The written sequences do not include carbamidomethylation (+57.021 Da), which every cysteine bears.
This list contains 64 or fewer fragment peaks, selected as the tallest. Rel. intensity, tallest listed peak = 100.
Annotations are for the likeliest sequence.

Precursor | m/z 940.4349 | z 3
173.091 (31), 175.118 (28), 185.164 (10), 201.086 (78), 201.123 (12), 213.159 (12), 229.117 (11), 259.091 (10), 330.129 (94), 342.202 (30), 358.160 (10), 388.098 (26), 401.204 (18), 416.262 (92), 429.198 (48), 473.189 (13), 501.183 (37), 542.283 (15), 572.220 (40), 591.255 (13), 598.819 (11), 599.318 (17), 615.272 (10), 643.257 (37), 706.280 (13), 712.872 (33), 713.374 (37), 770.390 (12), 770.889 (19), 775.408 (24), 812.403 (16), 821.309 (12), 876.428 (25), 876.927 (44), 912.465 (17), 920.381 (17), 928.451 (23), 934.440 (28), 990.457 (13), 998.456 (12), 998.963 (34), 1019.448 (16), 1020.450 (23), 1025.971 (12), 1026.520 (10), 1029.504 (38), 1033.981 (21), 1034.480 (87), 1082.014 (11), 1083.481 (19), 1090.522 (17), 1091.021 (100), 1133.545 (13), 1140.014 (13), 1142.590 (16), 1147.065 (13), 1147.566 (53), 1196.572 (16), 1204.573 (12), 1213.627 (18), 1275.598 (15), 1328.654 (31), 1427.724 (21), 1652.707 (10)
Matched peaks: y1 175.118 | y4 416.262 | y7 775.408 | y8 912.465 | y10^2 598.819 | y12^2 712.872 | y13^2 770.390 | b2 201.086 | b3 330.129 | b4 429.198 | b5 542.283 | y15-H3PO4^2 876.428 | y17-H3PO4^2 998.456 | y18-H3PO4^2 1033.981 | y19-H3PO4^2 1090.522 | y20-H3PO4^2 1147.065 | a2 173.091 | a4 401.204 | precursor-H2O^3 934.440 | int. EVI 342.202 | int. EEV 358.160 | y12^2 iso1 713.374 | y13^2 iso1 770.889 | y15-H3PO4^2 iso1 876.927
What it could be:
#1 AEEVILAEDET[+79.9663]DVEQRHPFDGALR (99%)
Modifications: phosphorylation on T11 | Chemical formula: C117H184N33O46P | Precursor mass error: +0.6 ppm | Share of listed intensity explained: 45% | Precursor neutral mass: 2818.283 Da | Order not shown by the fragments: A1-E2, L6-T11, V13-E14, Q15-R16, P18-D20, G21-L23

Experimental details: The sample was obtained from Mus musculus. Experimental condition: strain: C57; material: sensorimotor cortex homogenate; treatment: alpha-synuclein preformed fibrils; time: 3 months post-injection; extract: phosphopeptide enrichment (PolyMAC). The protein sample was treated with trypsin for digestion. Run on Orbitrap Fusion Lumos, fragmented with HCD.